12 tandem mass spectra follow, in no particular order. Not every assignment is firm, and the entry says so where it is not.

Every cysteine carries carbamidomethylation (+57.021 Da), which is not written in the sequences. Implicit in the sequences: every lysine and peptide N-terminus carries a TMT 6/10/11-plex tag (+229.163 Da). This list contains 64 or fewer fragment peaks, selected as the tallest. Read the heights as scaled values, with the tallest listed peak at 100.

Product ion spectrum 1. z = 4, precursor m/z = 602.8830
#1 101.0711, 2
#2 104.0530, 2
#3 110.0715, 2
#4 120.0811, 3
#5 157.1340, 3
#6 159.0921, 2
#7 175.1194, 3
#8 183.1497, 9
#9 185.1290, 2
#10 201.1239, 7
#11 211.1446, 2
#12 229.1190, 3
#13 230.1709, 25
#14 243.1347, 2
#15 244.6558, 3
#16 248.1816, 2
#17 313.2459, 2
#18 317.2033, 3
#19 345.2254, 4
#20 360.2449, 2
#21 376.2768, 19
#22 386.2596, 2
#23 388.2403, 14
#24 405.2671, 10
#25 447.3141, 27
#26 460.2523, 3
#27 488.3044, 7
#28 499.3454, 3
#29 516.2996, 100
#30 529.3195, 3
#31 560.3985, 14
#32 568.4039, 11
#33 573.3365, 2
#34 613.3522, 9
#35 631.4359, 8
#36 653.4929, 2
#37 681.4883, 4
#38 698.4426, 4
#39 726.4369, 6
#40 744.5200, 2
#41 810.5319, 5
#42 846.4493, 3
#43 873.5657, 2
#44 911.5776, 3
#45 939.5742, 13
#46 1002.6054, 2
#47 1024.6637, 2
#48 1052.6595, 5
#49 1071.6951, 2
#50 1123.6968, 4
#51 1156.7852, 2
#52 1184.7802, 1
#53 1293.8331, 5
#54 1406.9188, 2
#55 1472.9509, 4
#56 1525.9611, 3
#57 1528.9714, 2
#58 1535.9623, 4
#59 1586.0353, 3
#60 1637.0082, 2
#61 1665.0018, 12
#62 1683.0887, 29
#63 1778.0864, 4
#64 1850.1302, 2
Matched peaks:
- 101.07: Imm-Q
- 157.13: internal LA-CO
- 183.15: internal PL-CO
- 185.13: internal LA
- 211.14: internal PL
- 230.17: cleaved tag
- 243.13: internal IE
- 317.20: b(1)+
- 360.24: a(2)+
- 376.28: y(1)+
- 388.24: b(2)+
- 447.31: y(2)+
- 488.30: a(3)+
- 516.30: b(3)+
- 560.40: y(3)+
- 568.40: internal PLK
- 613.35: b(4)+
- 631.44: y(4)+
- 681.49: internal LPLK
- 698.44: a(5)+
- 726.44: b(5)+
- 744.52: y(5)+
- 810.53: internal PLKIE
- 873.57: y(6)+
- 939.57: internal PLKIEE
- 1002.61: y(7)+
- 1293.83: b(8)+
- 1406.92: b(9)+
- 1472.95: y(9)+
- 1535.96: b(10)+
- 1586.04: y(10)+
- 1637.01: a(11)+
- 1665.00: b(11)+
- 1683.09: y(11)+
- 1778.09: b(12)+
Top candidate: SAQPLPLKIEELALAK (high)

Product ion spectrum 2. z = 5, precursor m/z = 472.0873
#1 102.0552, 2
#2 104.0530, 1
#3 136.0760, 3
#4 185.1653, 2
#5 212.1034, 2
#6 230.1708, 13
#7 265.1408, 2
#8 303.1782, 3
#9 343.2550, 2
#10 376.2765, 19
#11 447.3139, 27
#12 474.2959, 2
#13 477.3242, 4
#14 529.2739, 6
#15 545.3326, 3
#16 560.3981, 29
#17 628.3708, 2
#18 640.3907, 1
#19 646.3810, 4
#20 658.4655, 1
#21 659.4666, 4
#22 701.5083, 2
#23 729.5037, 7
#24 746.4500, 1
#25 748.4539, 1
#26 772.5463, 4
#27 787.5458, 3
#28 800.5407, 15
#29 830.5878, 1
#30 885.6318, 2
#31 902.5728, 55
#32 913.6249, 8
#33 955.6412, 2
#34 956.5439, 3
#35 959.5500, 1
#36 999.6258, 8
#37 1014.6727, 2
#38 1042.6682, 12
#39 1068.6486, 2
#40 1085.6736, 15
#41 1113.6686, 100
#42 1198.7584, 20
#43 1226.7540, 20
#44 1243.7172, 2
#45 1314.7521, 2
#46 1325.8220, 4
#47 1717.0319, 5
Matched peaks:
- 102.06: Imm-E
- 104.05: Imm-M
- 136.08: Imm-Y
- 230.17: cleaved tag
- 376.28: y(1)+
- 477.32: y(2)+
- 640.39: y(3)+
- 658.47: b(2)+
- 701.51: a(3)+
- 729.50: b(3)+
- 772.55: a(4)+
- 800.54: b(4)+
- 885.63: a(5)+
- 913.62: b(5)+
- 1014.67: a(6)+
- 1042.67: b(6)+
- 1243.72: y(6)+
- 1314.75: y(7)+
- 1717.03: b(10)+
Top candidate: KAAALEAMKDYTK (high)

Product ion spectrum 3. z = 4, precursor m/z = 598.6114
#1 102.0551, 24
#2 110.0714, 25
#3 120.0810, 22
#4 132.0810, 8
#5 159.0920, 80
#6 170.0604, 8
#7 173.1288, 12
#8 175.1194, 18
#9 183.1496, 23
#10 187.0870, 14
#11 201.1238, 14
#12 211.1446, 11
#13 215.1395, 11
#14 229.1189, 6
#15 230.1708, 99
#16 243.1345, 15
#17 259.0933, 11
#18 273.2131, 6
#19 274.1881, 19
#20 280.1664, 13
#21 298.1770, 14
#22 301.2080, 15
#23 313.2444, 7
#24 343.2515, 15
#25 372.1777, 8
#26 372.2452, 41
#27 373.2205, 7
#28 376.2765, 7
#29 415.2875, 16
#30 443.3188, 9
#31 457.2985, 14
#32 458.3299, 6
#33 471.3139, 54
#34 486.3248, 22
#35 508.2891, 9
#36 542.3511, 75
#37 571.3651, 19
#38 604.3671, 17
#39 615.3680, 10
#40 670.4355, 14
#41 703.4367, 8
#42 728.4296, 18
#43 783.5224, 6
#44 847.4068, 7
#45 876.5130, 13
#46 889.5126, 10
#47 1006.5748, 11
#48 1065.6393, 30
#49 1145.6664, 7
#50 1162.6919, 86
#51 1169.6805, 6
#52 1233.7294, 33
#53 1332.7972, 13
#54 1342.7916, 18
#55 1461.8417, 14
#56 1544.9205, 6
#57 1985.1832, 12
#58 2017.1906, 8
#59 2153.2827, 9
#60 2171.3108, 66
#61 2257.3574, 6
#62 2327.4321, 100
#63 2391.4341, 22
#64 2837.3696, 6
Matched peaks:
- 102.06: Imm-E
- 230.17: cleaved tag
- 343.25: b(1)+
- 376.28: y(1)+
- 571.37: b(3)+
- 670.44: b(4)+
- 783.52: b(5)+
- 876.51: y(5)+
- 1544.92: y(9)-CH4SO+
- 1985.18: y(13)-CH4SO+
- 2391.43: parent+
Top candidate: IVEVLLM(ox)KDRETNK (fairly high)

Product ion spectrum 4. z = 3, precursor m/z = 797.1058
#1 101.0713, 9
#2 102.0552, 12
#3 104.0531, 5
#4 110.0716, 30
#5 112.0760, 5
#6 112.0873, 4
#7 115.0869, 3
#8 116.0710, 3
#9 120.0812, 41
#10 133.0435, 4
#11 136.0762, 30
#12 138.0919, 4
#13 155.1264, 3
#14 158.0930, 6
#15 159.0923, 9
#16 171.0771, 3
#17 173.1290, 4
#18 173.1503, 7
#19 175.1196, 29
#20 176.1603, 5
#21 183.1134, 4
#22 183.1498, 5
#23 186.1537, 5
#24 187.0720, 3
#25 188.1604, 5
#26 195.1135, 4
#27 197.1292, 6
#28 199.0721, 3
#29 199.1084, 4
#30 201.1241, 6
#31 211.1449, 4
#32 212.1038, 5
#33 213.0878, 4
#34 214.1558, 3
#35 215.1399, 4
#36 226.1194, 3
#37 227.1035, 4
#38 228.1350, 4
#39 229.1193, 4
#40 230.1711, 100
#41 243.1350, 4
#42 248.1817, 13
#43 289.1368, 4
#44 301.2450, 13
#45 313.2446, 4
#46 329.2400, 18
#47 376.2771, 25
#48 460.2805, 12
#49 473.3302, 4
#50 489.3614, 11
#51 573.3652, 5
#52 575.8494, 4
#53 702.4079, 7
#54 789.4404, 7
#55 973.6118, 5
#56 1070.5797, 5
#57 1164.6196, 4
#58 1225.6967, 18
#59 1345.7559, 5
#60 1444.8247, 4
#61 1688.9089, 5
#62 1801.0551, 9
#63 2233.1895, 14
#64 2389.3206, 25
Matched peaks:
- 101.07: Imm-Q
- 102.06: Imm-E
- 104.05: Imm-M
- 112.09: Imm-R-NH3
- 120.08: Imm-F
- 158.09: y(1)-NH3+
- 175.12: y(1)+
- 230.17: cleaved tag
- 289.14: y(2)-NH3+
- 301.25: a(1)+
- 329.24: b(1)+
- 460.28: b(2)+
- 573.37: b(3)+
- 702.41: b(4)+
- 789.44: b(5)+
- 1164.62: b(8)+
- 1225.70: y(8)+
- 2389.32: parent+
Top candidate: VMLESFIDTQKFSVMR (fairly high)

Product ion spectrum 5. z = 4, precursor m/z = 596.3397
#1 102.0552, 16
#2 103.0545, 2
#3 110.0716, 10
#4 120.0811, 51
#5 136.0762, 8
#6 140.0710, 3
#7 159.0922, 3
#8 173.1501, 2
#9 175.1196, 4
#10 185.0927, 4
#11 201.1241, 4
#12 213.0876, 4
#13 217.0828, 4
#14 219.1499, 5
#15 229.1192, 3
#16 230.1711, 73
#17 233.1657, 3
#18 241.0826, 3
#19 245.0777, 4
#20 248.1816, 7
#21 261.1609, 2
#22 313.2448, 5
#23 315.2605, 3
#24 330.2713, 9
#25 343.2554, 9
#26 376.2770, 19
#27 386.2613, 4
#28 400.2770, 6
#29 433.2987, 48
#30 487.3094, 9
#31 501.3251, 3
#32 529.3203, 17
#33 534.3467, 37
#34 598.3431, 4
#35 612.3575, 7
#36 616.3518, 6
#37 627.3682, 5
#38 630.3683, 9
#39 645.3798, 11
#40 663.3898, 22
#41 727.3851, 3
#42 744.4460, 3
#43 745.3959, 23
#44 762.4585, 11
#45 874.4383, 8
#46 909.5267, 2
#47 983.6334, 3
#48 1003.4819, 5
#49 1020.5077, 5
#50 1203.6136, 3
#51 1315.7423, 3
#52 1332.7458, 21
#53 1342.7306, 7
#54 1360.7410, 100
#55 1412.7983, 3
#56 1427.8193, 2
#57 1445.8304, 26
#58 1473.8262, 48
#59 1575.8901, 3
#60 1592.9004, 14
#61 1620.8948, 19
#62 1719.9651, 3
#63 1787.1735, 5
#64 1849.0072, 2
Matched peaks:
- 102.06: Imm-E
- 120.08: Imm-F
- 201.12: internal VE-CO
- 217.08: internal TD
- 229.12: internal VE
- 230.17: cleaved tag
- 233.17: internal LF-CO
- 245.08: internal DE
- 261.16: internal LF
- 315.26: a(1)+
- 343.26: b(1)+
- 376.28: y(1)+
- 400.28: b(2)+
- 433.30: y(2)+
- 487.31: internal EK
- 501.33: a(3)+
- 529.32: b(3)+
- 534.35: y(3)+
- 598.34: internal EEK-H2O
- 612.36: b(4)-H2O+
- 616.35: internal EEK
- 630.37: b(4)+
- 645.38: y(4)-H2O+
- 663.39: y(4)+
- 727.39: b(5)-H2O+
- 744.45: y(5)-H2O+
- 745.40: b(5)+
- 762.46: y(5)+
- 874.44: b(6)+
- 909.53: y(6)+
- 1003.48: b(7)+
- 1332.75: a(8)+
- 1342.73: b(8)-H2O+
- 1360.74: b(8)+
- 1445.83: a(9)+
- 1473.83: b(9)+
- 1592.90: a(10)+
- 1620.89: b(10)+
- 1719.97: b(11)+
- 1849.01: b(12)+
Top candidate: LGETDEEKLFVETGK (high)

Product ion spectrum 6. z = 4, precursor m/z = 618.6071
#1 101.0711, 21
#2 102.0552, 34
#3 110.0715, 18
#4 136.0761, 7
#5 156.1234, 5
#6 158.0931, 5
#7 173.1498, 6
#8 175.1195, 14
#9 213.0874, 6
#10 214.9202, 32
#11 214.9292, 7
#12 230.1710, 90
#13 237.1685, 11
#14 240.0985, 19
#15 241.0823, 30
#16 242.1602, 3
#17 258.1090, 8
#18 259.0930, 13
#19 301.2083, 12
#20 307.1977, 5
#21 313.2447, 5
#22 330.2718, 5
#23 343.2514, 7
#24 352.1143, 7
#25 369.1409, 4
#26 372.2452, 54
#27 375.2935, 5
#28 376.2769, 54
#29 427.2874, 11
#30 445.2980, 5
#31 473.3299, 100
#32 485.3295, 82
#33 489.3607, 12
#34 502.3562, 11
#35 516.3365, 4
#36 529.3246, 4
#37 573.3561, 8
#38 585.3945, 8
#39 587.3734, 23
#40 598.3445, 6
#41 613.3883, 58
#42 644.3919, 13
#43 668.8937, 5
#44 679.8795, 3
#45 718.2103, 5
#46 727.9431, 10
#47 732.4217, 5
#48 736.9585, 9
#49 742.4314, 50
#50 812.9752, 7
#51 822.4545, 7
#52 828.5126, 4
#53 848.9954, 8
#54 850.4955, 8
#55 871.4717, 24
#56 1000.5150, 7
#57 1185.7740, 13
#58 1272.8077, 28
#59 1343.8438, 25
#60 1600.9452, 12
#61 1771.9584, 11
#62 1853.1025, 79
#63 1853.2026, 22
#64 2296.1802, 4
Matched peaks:
- 101.07: Imm-Q
- 102.06: Imm-E
- 230.17: cleaved tag
- 237.17: y(2)++
- 240.10: internal QE-H2O
- 241.08: internal EE-H2O
- 258.11: internal QE
- 259.09: internal EE
- 301.21: b(1)+
- 372.25: b(2)+
- 376.28: y(1)+
- 427.29: internal SK-H2O
- 445.30: internal SK
- 473.33: y(2)+
- 485.33: b(3)+
- 516.34: internal ASK
- 573.36: internal SKQ
- 585.39: a(4)+
- 587.37: y(3)+
- 613.39: b(4)+
- 644.39: internal QASK
- 727.94: y(9)-NH3++
- 742.43: b(5)+
- 822.45: b(11)++
- 828.51: y(5)+
- 871.47: b(6)+
- 1000.52: b(7)+
- 1185.77: y(6)+
- 1272.81: y(7)+
- 1343.84: y(8)+
- 1600.95: y(10)+
- 1771.96: b(12)+
Top candidate: AALQEEEQASKQINPK (high)

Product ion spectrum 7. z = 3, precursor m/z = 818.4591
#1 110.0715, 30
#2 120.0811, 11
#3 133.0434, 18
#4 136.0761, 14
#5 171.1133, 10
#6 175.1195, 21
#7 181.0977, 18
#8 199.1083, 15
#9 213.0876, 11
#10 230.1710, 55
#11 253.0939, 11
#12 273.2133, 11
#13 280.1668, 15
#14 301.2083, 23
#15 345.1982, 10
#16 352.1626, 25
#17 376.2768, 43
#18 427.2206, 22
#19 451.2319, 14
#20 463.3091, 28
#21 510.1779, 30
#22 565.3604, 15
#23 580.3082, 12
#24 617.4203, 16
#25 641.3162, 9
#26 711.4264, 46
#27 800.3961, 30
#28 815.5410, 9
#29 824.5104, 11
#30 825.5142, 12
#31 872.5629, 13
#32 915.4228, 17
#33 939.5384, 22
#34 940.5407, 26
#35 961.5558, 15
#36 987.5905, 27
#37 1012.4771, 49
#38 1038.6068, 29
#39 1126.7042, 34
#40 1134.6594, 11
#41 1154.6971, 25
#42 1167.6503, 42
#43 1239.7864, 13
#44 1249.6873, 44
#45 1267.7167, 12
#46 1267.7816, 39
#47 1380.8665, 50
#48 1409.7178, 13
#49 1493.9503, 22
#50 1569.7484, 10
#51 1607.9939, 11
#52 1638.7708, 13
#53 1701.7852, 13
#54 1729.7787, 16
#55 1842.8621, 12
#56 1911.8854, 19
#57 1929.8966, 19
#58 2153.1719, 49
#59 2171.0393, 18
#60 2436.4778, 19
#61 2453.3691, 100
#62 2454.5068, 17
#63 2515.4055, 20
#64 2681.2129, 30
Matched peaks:
- 175.12: y(1)+
- 230.17: cleaved tag
- 273.21: a(1)+
- 301.21: b(1)+
- 2153.17: y(17)+
- 2453.37: parent+
Top candidate: APPVDDAEVDELVLQTKR (low)

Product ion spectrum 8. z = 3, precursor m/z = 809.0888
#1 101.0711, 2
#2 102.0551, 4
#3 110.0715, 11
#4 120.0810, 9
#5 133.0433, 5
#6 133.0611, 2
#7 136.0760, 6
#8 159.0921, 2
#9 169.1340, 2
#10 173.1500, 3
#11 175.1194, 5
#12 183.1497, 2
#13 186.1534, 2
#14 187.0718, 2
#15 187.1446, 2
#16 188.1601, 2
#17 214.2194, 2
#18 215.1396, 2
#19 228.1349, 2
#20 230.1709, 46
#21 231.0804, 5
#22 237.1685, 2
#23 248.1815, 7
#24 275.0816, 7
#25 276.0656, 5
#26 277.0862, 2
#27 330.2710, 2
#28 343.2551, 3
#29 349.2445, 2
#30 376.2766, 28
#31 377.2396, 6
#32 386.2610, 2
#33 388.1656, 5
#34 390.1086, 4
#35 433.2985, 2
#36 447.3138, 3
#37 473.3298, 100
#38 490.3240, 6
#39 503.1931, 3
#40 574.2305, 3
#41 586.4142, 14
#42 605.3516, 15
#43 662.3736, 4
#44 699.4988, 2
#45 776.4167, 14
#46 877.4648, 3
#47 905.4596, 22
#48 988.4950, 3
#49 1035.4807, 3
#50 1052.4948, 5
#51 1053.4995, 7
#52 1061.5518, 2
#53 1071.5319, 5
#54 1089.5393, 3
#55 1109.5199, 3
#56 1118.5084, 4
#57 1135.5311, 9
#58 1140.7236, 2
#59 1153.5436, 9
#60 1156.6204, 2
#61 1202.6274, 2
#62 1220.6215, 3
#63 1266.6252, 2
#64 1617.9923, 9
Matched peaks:
- 102.06: Imm-E
- 120.08: Imm-F
- 133.04: Imm-C(cam)
- 187.07: internal AD
- 187.14: internal TL-CO
- 215.14: internal TL
- 228.13: internal NL
- 230.17: cleaved tag
- 237.17: y(2)++
- 275.08: internal CN
- 276.07: internal DC
- 277.09: internal EM(ox)
- 349.24: a(1)+
- 376.28: y(1)+
- 377.24: b(1)+
- 388.17: internal CNL
- 390.11: internal DCN
- 473.33: y(2)+
- 490.32: b(2)+
- 503.19: internal DCNL
- 586.41: y(3)+
- 605.35: b(3)+
- 662.37: b(4)+
- 699.50: y(4)+
- 776.42: b(5)+
- 877.46: a(6)+
- 905.46: b(6)+
- 988.50: b(7)-CH4SO+
- 1052.49: b(7)+
- 1089.54: b(8)-CH4SO+
- 1135.53: b(8)-H2O+
- 1153.54: b(8)+
- 1202.63: b(9)-CH4SO+
- 1266.63: b(9)+
Top candidate: FLDGNEM(ox)TLADCNLLPK (high)

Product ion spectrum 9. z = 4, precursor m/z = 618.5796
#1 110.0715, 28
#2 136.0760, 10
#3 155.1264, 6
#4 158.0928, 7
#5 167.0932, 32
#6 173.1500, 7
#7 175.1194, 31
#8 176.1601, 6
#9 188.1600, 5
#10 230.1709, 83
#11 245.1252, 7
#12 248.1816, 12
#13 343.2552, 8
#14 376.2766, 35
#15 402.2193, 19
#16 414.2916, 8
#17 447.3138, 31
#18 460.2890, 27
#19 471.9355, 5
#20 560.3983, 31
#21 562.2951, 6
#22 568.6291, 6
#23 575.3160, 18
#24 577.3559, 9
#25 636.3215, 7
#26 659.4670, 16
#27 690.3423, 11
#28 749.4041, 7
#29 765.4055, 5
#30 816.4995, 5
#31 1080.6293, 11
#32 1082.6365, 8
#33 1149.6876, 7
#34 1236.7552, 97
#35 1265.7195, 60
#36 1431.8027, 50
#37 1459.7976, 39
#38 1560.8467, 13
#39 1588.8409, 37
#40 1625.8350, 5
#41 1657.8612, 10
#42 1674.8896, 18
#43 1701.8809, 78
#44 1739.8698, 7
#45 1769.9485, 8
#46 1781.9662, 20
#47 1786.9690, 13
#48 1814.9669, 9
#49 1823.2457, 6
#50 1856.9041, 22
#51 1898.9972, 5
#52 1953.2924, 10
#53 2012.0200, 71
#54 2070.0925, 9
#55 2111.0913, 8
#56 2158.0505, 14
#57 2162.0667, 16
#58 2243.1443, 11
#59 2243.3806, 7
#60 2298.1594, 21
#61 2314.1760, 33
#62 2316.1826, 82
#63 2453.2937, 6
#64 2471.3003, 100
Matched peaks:
- 158.09: y(1)-NH3+
- 175.12: y(1)+
- 230.17: cleaved tag
- 245.13: y(2)-NH3+
- 402.22: b(2)+
- 460.29: y(4)+
- 575.32: y(5)+
- 690.34: y(6)+
- 816.50: b(4)+
- 1781.97: b(9)+
- 2012.02: b(11)+
- 2070.09: y(13)+
- 2111.09: b(12)+
- 2471.30: parent+
Top candidate: GDGKWCKFDDDVVSR (high)

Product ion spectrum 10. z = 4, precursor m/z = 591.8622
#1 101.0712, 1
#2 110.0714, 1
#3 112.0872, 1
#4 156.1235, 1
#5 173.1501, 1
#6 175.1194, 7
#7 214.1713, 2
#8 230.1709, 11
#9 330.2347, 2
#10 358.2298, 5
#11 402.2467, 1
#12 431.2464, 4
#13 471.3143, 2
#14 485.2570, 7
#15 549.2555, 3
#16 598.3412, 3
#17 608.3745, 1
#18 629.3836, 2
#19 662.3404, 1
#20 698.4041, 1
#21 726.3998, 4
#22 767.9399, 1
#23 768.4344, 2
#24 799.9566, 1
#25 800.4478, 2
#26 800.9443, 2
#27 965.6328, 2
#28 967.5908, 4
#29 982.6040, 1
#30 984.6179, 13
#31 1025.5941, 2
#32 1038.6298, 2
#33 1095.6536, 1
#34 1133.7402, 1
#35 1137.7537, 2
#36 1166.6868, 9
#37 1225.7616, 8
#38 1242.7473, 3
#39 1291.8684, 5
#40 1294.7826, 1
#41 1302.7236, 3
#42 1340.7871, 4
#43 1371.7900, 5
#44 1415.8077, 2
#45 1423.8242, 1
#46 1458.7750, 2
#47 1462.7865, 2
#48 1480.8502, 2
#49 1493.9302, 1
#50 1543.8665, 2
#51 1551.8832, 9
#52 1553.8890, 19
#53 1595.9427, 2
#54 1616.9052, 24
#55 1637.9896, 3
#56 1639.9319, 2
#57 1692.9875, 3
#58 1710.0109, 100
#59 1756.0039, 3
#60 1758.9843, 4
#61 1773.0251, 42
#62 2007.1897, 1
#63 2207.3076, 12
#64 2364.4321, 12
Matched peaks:
- 101.07: Imm-Q
- 230.17: cleaved tag
- 330.23: a(1)+
- 358.23: b(1)+
- 629.38: b(4)+
- 1291.87: y(6)+
- 1493.93: y(8)+
- 2364.43: parent+
Top candidate: QSLAIESDGKKGSK (fairly high)

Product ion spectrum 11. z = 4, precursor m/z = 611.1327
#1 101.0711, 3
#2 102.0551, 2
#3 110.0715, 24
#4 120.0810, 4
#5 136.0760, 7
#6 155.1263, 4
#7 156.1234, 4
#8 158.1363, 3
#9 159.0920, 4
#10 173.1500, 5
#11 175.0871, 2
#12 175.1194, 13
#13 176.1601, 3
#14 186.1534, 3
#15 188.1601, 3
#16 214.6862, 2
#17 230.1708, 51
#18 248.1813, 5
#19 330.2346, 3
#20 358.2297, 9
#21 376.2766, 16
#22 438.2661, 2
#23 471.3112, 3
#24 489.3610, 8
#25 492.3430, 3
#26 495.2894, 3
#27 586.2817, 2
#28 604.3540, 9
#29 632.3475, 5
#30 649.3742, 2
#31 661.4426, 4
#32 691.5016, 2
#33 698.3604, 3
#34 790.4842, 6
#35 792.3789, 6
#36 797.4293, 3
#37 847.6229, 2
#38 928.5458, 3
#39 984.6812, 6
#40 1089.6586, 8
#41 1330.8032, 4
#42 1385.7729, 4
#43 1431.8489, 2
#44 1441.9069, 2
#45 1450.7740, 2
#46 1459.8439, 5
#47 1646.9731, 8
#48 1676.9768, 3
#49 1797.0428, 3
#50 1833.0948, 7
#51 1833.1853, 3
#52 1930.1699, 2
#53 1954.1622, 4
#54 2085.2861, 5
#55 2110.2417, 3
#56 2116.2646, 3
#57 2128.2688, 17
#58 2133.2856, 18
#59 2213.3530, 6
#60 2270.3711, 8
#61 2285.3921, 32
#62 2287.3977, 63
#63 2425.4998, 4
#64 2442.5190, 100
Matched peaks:
- 101.07: Imm-Q
- 102.06: Imm-E
- 110.07: Imm-H
- 230.17: cleaved tag
- 330.23: a(1)+
- 358.23: b(1)+
- 376.28: y(1)+
- 471.31: b(2)+
- 489.36: y(2)+
- 492.34: y(4)++
Top candidate: QIMKEIQEHKIK (fairly high)

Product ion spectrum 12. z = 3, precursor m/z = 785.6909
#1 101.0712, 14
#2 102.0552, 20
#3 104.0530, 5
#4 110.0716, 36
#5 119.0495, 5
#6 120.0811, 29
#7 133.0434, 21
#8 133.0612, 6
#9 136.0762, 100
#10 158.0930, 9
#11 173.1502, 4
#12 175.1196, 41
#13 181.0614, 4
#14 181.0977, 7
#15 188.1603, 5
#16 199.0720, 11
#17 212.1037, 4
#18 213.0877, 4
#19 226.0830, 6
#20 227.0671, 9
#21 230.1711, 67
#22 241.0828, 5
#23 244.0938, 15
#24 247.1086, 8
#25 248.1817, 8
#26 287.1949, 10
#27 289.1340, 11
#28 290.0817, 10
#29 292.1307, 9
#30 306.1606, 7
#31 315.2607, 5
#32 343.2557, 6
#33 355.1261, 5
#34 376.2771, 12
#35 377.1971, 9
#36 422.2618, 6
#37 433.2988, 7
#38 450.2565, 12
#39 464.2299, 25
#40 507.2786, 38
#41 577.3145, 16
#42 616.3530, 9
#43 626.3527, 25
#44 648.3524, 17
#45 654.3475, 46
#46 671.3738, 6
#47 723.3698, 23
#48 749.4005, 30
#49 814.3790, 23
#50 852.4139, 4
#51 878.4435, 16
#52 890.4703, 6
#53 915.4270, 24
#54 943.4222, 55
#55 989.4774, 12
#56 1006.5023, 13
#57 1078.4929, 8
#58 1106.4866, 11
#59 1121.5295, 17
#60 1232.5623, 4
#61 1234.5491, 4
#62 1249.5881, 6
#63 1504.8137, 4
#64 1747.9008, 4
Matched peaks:
- 101.07: Imm-Q
- 102.06: Imm-E
- 104.05: Imm-M
- 120.08: Imm-F
- 133.04: Imm-C(cam)
- 136.08: Imm-Y
- 158.09: y(1)-NH3+
- 175.12: y(1)+
- 230.17: cleaved tag
- 244.09: internal QD
- 287.19: b(1)+
- 289.13: y(2)-NH3+
- 290.08: internal CE
- 292.13: internal YQ
- 306.16: y(2)+
- 377.20: y(3)+
- 422.26: a(2)+
- 450.26: b(2)+
- 464.23: y(4)+
- 507.28: b(3)+
- 577.31: y(5)+
- 626.35: a(4)+
- 648.35: y(6)+
- 654.35: b(4)+
- 749.40: y(7)+
- 814.38: b(5)+
- 878.44: y(8)+
- 915.43: a(6)+
- 943.42: b(6)+
- 989.48: y(9)-NH3+
- 1006.50: y(9)+
- 1078.49: a(7)+
- 1106.49: b(7)+
- 1121.53: y(10)+
- 1232.56: y(11)-NH3+
- 1234.55: b(8)+
- 1249.59: y(11)+
Top candidate: GYGFCEYQDQETALSAMR (high)

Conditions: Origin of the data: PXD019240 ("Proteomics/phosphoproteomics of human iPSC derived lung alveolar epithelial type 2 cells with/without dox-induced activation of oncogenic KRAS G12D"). Material from Homo sapiens was analysed. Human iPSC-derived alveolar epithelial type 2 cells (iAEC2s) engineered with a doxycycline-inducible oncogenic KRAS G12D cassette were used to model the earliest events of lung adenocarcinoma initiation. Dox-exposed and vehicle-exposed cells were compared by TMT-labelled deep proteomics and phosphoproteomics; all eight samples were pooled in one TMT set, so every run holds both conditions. Enzymatic digestion was performed using trypsin. Spectrometer: Q Exactive HF-X. Multiply charged fragments may be listed at their singly charged m/z, since the data were charge-deconvoluted.